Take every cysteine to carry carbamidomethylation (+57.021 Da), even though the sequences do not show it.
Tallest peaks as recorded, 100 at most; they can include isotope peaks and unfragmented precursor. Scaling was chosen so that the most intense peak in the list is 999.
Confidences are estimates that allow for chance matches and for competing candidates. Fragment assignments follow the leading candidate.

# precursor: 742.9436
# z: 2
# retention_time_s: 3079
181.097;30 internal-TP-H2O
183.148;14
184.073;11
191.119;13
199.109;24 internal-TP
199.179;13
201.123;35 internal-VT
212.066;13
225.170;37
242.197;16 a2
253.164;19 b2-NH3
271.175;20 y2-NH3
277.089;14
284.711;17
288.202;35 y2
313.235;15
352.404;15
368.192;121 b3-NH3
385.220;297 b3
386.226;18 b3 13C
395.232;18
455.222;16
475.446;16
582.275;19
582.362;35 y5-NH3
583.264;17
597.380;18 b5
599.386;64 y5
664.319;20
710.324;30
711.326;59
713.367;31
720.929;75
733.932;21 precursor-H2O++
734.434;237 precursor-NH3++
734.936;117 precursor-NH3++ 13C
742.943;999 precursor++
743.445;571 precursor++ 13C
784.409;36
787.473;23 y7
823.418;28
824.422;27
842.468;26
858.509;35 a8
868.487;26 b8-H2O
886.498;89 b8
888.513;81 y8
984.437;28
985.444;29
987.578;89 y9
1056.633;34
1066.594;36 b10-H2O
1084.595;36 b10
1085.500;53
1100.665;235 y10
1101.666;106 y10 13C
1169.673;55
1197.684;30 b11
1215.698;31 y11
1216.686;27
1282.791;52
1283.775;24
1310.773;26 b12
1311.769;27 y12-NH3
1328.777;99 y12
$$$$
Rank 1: RIDLVTSTPTILR
Estimated probability: 99%
Formula: C65H117N19O20; Theoretical neutral mass: 1483.8722 Da; Bond coverage: 10 of 12; Neutral mass: 1483.873 Da; Order taken from the database: S7-T8, P9-T10

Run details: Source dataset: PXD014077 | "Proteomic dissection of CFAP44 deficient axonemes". Source species: Leishmania mexicana MHOM/GT/2001/U1103. Promastigotes extracted with 1% octylglucoside, then 1M NaCl; flagellar skeletons purified by sucrose gradient centrifugation; FASP tryptic digestion; LC-MS/MS on Q Exactive; label-free quantitation (SINQ). Sample conditions: strain: MHOM/GT/2001/U1103 Cas9 T7; material: flagellar skeletons (axonemes) of promastigotes; genotype: parental (Cas9 T7); extract: detergent- and salt-insoluble flagellar skeleton fraction. Proteins were proteolysed with trypsin. Instrument and fragmentation method: Q Exactive, HCD.